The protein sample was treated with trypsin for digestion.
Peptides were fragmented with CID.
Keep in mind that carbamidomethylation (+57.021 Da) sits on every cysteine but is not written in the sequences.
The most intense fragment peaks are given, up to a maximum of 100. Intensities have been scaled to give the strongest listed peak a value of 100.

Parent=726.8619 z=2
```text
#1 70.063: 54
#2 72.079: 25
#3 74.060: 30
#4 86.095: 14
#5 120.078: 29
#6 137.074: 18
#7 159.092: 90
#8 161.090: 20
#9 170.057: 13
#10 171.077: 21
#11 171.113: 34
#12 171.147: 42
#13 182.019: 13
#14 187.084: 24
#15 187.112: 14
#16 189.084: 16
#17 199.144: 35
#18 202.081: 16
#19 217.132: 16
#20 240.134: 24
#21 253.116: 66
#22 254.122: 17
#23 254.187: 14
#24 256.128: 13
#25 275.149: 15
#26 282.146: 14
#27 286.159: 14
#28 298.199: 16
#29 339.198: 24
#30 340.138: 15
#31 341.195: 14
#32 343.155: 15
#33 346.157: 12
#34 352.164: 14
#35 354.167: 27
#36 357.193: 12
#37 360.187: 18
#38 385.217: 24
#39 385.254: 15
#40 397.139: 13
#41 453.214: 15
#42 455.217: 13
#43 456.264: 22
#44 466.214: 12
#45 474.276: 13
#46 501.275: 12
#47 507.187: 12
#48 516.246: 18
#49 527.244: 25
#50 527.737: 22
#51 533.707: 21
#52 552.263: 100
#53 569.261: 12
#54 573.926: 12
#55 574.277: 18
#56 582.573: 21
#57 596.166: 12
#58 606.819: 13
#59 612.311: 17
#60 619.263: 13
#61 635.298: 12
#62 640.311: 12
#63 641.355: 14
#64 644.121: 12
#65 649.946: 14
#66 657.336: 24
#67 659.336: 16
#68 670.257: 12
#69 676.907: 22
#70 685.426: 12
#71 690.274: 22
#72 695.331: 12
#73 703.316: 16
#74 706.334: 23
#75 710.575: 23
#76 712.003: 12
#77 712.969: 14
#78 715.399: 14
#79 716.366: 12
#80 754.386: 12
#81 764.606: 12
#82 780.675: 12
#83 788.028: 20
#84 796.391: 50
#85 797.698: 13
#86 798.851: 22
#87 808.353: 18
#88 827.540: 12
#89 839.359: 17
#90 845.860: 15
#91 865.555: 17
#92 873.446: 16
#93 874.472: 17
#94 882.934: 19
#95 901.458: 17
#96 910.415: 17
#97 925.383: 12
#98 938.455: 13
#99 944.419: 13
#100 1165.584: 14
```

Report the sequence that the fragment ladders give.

Precursor: m/z 726.8619; charge: 2+; neutral mass: 1451.709 Da.

y ladder, starting at 19.018 for water plus a proton, read from the C-terminus:
y2 253.116: +234.098 = tentatively A + Y, or F + S, or H + P, order unknown
y3 354.167: +101.051 = T
y4 455.217: +101.050 = T
y5 552.263: +97.046 = P
y7 796.391: +244.128 = tentatively F + P, or L/I + M, order unknown
y8 910.415: +114.024 = N
Between the last y ion and the whole peptide (MH+): 542.30 = a gap, left open

b ladder as read from the N-terminus, with a proton (1.007) as the base:
b2 199.144: +198.137 = possibly V + V
b3 385.217: +186.073 = W
b4 456.264: +71.047 = A
b6 657.336: +201.072 = tentatively N + S, order unknown
b7 754.386: +97.050 = P
b8 901.458: +147.072 = F

b 456.264 plus y 910.415 differs from the neutral mass plus two protons by 87.04 = S

Partial sequence: [198.137 Da]WASNPFPTT[234.098 Da].

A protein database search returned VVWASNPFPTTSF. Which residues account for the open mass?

VV accounts for the 198.137 gap (calc. 198.137).
SF accounts for the 234.098 gap (calc. 234.100).
Total: 1451.709 Da calculated, 1451.709 Da from the precursor.

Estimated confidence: 99%
Identified fragments:
| m/z | ion |
|---|---|
| 70.06 | Imm-P |
| 72.08 | Imm-V |
| 74.06 | Imm-T |
| 120.08 | Imm-F |
| 159.09 | Imm-W |
| 171.15 | a2 |
| 199.14 | b2 |
| 253.12 | y2 |
| 354.17 | y3 |
| 357.19 | internal VWA |
| 385.22 | b3 |
| 455.22 | y4 |
| 456.26 | b4 |
| 552.26 | y5 |
| 640.31 | b6-NH3 |
| 657.34 | b6 |
| 754.39 | b7 |
| 796.39 | y7 |
| 901.46 | b8 |
| 910.42 | y8 |